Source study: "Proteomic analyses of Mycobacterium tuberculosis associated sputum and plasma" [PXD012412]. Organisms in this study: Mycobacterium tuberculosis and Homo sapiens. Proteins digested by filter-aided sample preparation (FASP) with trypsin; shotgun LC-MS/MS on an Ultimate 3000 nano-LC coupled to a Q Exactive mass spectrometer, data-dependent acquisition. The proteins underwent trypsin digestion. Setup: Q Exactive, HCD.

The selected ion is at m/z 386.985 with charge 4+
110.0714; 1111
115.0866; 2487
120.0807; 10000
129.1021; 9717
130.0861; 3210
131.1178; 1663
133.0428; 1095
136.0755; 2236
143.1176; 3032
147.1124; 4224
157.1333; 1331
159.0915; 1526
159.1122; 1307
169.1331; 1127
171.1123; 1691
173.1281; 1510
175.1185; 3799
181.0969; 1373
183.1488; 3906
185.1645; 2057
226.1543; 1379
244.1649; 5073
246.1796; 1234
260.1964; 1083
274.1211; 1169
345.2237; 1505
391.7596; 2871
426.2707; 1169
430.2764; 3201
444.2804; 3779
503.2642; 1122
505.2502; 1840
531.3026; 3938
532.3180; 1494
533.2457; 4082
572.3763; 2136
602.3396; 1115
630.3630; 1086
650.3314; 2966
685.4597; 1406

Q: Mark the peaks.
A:
120.0807	imm F
129.1021	y1-18
147.1124	y1
444.2804	y4
130.0861	y1-17
650.3314	b6
391.7596	y7(2+)
572.3763	y5
685.4597	y6
246.1796	y2
426.2707	y4-18
503.2642	b5

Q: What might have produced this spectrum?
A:
- KMVSGFIPLKPTVK (firm)

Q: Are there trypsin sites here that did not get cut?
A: 1, on the C-terminal side of K1.

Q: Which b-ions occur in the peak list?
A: b5 and b6.

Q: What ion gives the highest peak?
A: The ion at m/z 120.0807 is imm F, corresponding to the immonium ion of phenylalanine.

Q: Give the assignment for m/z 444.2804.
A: m/z 444.2804, ion y4, the last 4 residues (PTVK), charge 1+.